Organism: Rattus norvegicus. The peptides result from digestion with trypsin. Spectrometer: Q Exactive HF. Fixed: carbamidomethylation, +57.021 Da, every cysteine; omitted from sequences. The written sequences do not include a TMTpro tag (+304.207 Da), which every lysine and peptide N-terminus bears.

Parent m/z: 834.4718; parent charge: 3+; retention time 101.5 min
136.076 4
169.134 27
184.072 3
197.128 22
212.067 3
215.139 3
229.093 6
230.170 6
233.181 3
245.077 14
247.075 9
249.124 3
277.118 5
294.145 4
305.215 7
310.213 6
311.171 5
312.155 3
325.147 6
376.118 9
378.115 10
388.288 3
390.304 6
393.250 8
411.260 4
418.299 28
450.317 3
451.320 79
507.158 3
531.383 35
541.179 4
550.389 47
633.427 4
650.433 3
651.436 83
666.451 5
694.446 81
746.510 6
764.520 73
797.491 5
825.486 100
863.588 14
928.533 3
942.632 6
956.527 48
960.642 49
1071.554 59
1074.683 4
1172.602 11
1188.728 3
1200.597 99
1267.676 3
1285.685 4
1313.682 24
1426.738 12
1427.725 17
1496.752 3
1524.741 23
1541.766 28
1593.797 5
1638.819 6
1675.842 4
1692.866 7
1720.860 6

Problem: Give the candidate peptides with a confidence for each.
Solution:
  ILYMMDEINNPVLTVK (0.99)

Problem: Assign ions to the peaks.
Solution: 825.486 b_4 | 1200.597 b_7 | 651.436 y_3 | 694.446 b_3 | 451.320 y_1 | 764.520 y_4 | 1071.554 b_6 | 960.642 y_6 | 956.527 b_5 | 550.389 y_2 | 531.383 b_2 | 1541.766 b_10 | 418.299 b_1 | 169.134 int(PV-CO) | 1313.682 b_8 | 1524.741 b_10-NH3 | 197.128 int(PV) | 1427.725 b_9 | 863.588 y_5 | 245.077 int(DE) | 1172.602 a_7 | 378.115 int(MMD) | 247.075 int(MD) | 376.118 int(MDE) | 305.215 whole tag | 310.213 int(PVL) | 1638.819 b_11 | 229.093 int(NN) | 942.632 y_6-H2O | 746.510 y_4-H2O | 390.304 a_1 | 1720.860 b_12-NH3 | 666.451 a_3 | 311.171 int(NPV) | 797.491 a_4 | 1074.683 y_7 | 633.427 y_3-H2O | 541.179 int(YMMD) | 136.076 immonium Y | 1285.685 a_8 | 411.260 int(PVLT) | 928.533 a_5 | 1188.728 y_8 | 507.158 int(MMDE) | 215.139 int(LT)

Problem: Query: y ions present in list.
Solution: y1, y2, y3, y4, y5, y6, y7 and y8.